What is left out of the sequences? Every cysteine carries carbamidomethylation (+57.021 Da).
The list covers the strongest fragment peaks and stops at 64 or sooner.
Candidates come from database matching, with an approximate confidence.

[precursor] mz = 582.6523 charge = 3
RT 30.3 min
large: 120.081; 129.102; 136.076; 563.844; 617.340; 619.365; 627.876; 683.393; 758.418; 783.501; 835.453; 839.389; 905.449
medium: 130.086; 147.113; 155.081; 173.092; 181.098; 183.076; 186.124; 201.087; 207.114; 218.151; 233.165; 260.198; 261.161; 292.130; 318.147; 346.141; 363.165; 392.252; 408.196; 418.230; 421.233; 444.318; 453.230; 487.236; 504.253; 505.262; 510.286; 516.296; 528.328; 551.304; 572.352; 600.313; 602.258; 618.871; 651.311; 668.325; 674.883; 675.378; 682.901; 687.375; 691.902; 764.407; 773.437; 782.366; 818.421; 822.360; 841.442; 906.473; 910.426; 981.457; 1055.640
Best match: EAYQQASGKPLELALK
Match confidence: 99%
Theoretical neutral mass: 1744.9359 Da | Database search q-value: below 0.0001 | Precursor neutral mass: 1744.935 Da | Stretches of unproven order: E1-A2, S7-K9, P10-E12, L13-A14
Peak identities: 129.102 y(1)-H2O; 130.086 y(1)-NH3; 136.076 imm(Y); 147.113 y(1); 173.092 a(2); 183.076 b(2)-H2O; 186.124 internal GK; 201.087 b(2); 260.198 y(2); 292.130 internal YQ; 346.141 b(3)-H2O; 363.165 internal AYQ; 392.252 y(7)^2; 444.318 y(4); 528.328 y(10)^2; 563.844 y(11)^2; 602.258 b(5)-H2O; 618.871 y(12)-H2O^2; 619.365 y(12)-NH3^2; 627.876 y(12)^2; 682.901 y(13)-H2O^2; 683.393 y(13)-NH3^2; 691.902 y(13)^2; 773.437 y(14)^2; 783.501 y(7); 1055.640 y(10)
Likely co-fragmented peptide: KFNNLFAAGNYSEAAK, 3+, precursor 582.30. Ions: 218.151 y(2); 418.230 y(4); 504.253 b(4); 505.262 y(5); 617.340 b(5); 668.325 y(6); 764.407 b(6); 782.366 y(7); 835.453 b(7); 839.389 y(8); 910.426 y(9)

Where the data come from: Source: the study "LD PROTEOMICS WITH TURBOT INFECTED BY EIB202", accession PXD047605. organism=Scophthalmus maximus. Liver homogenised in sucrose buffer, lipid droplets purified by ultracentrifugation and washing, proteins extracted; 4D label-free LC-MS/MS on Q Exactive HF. Conditions of this sample: material: liver lipid droplets; time: 48 hours post-injection; treatment: PBS injection (control). Enzyme: trypsin. MS2 spectra: HCD, acquired on Q Exactive HF.